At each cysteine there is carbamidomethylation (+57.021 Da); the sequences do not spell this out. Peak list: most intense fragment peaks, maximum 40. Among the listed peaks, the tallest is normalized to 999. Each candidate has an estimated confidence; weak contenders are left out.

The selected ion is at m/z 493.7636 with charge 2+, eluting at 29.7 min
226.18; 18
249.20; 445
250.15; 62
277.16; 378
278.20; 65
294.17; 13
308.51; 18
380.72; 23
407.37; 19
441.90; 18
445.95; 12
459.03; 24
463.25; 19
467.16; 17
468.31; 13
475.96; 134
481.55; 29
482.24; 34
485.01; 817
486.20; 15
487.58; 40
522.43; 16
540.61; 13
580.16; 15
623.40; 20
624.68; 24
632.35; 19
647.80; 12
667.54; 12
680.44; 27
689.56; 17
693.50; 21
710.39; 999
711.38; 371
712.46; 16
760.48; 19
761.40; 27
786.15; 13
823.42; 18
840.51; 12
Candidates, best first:
1. YLSTDLFK - 99%
Mods: none
Calculated mass: 985.5120 Da
Mass error: +0.6 ppm
Cleavages seen: 2 of 7
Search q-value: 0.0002
Observed mass: 985.513 Da
Residues whose order the peaks leave open: Y1-L2, T4-K8
Fragment matches: y6 at 710.39; parent-18^2 at 485.01; a2 at 249.20; b2 at 277.16; y6 iso1 at 711.38; y5 at 623.40

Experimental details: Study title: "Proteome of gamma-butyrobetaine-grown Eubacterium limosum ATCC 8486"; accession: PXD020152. The origin of the sample is Eubacterium limosum. Sample conditions: strain: ATCC 8486; genome: CP019962.1; material: cells; treatment: gamma-butyrobetaine as growth substrate; dose: 50 mM; medium: defined anaerobic low salt medium. Proteins were proteolysed with trypsin. Recorded on Orbitrap Fusion. Fragment tolerance: 0.5 m/z.